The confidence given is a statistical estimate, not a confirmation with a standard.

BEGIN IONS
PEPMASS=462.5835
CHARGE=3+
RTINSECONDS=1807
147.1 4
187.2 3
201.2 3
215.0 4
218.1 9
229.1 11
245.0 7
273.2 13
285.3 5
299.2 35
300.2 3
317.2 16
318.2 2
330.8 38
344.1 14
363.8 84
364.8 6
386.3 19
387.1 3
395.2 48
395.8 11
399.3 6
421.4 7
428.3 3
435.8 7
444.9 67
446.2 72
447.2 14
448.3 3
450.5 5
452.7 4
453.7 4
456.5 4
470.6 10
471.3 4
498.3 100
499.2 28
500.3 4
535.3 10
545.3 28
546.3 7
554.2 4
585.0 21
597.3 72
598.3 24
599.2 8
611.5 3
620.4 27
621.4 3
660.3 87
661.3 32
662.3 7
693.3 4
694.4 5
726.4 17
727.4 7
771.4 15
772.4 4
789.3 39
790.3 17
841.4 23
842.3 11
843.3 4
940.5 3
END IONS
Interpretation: VPMAVVEDVEVAK (confidence 99%)
Precursor error: +1.1 ppm; Backbone bonds with an ion: 9 of 12; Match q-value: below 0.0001; Observed mass: 1384.729 Da
Annotated peaks:
  147.1 y1
  201.2 y2-NH3
  218.1 y2
  273.2 y5++
  299.2 b6++ or y3-H2O
  317.2 y3
  330.8 y6++
  363.8 b7++
  386.3 y7-H2O++
  395.2 y7++
  399.3 b4
  421.4 b8++
  428.3 y4-H2O
  444.9 y8++
  446.2 y4
  447.2 y4 isotope
  470.6 b9++
  498.3 b5
  499.2 b5 isotope
  535.3 b10++
  545.3 y5
  546.3 y5 isotope
  585.0 b11++
  597.3 b6
  598.3 b6 isotope
  620.4 b12++
  660.3 y6
  661.3 y6 isotope
  726.4 b7
  727.4 b7 isotope
  771.4 y7-H2O
  789.3 y7
  790.3 y7 isotope
  841.4 b8
  842.3 b8 isotope
  940.5 b9

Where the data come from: Origin (species): Eubacterium limosum. Sample conditions: strain: ATCC 8486; genome: CP019962.1; material: cells; treatment: gamma-butyrobetaine as growth substrate; dose: 50 mM; medium: defined anaerobic low salt medium. The proteins were cleaved with trypsin. Recorded on Orbitrap Fusion. The fragment scans are low resolution (about ±0.5 m/z).